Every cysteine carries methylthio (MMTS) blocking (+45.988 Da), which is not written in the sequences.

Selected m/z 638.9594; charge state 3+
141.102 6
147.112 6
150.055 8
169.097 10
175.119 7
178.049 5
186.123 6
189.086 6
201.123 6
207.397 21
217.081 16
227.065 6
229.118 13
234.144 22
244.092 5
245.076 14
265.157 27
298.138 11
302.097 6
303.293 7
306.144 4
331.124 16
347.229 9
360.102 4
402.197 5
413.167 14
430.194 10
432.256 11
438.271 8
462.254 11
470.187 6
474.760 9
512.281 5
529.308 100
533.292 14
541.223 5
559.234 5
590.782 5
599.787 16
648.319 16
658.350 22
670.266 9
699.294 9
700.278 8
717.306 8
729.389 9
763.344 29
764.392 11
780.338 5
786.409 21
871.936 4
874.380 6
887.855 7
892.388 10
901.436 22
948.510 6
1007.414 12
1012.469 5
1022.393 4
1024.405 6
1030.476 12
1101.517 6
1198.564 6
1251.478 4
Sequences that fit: {"SENVEGTPAEDGAEPGSLR": 0.99}
Mods: none; Theoretical neutral mass: 1913.8603 Da; Explained intensity: 63%; Protein's organism: Mus musculus; Neutral mass: 1913.856 Da; Residues whose order the peaks leave open: S1-E2, G6-T7, G16-L18
Fragment assignments: 141.102 is internal PA-CO, 169.097 is internal PA, 175.119 is y(1), 189.086 is a(2), 201.123 is internal SL, 217.081 is b(2), 227.065 is internal ED-H2O, 229.118 is internal VE, 244.092 is internal EN, 245.076 is internal ED, 265.157 is y(5)++, 298.138 is internal PAE, 302.097 is internal EDG, 331.124 is b(3), 402.197 is a(4), 413.167 is b(4)-NH3, 430.194 is b(4), 432.256 is y(4), 470.187 is internal PAEDG, 512.281 is y(5)-NH3, 529.308 is y(5), 541.223 is b(5)-H2O, 559.234 is b(5), 590.782 is y(12)-H2O++, 599.787 is y(12)++, 658.350 is y(6), 699.294 is b(7)-H2O, 700.278 is b(7)-NH3, 717.306 is b(7), 729.389 is y(7), 786.409 is y(8), 901.436 is y(9), 1012.469 is y(10)-H2O, 1030.476 is y(10), 1101.517 is y(11), 1198.564 is y(12)

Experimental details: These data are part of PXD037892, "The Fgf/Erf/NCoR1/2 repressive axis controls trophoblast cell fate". The sample was obtained from Mus musculus. Enzyme used for proteolysis: trypsin. The data were collected using HCD fragmentation.